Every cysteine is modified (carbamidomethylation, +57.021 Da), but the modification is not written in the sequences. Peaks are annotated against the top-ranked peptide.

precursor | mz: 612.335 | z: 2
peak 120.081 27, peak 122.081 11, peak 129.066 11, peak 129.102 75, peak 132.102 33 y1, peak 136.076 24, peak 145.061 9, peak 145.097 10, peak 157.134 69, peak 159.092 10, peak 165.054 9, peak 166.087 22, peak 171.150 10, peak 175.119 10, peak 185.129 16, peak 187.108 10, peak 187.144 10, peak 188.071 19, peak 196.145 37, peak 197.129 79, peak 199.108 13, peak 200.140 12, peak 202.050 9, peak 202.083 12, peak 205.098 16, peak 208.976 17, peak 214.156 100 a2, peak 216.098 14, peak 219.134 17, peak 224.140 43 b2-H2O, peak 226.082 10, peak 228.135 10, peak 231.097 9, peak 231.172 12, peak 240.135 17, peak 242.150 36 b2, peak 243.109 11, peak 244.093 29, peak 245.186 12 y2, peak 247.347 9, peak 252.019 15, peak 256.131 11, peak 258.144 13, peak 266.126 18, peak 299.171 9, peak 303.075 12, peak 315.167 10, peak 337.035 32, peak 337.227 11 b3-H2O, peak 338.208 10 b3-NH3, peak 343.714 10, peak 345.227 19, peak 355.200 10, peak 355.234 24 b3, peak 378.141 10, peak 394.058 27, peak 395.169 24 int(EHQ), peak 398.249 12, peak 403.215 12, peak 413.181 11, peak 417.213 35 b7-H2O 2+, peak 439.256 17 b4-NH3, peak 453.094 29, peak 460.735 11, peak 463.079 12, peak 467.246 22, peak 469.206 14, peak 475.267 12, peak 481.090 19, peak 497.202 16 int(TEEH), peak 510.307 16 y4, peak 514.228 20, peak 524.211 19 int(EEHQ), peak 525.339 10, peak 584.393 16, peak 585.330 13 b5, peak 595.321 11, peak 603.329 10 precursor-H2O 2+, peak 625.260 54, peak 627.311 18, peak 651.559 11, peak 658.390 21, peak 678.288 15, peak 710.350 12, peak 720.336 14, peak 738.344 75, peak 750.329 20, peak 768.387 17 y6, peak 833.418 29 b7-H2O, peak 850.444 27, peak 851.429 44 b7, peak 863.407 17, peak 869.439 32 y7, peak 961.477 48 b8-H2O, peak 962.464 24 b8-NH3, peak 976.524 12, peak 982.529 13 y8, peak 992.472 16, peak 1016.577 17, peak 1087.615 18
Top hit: QLLTEEHQII, confident
Mods: none; Molecular formula: C54H90N14O18; Intensity explained: 30%; Cleavages seen: 8 of 9; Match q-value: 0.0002; Source protein: Coiled-coil domain-containing protein 51 (CELE_ZC477.3, H2KZ70); Position in protein: 102-111; Specificity: one end was not made by the enzyme; Order not shown by the fragments: Q1-L2

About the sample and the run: Source organism: Caenorhabditis elegans. Recorded for this sample: strain: syp-4::ha(ie29); gfp::cosa-1(meIs8); genotype: HA-tagged SYP-4, GFP-tagged COSA-1; material: meiotic nuclei from germline; time: young adult (48 hours after L1); medium: peptone-enriched nematode growth medium with E. coli OP50; treatment: bait: anti-HA antibody (SYP-4::HA); extract: anti-HA immunoprecipitation, in-gel digestion. The digest was prepared with chymotrypsin.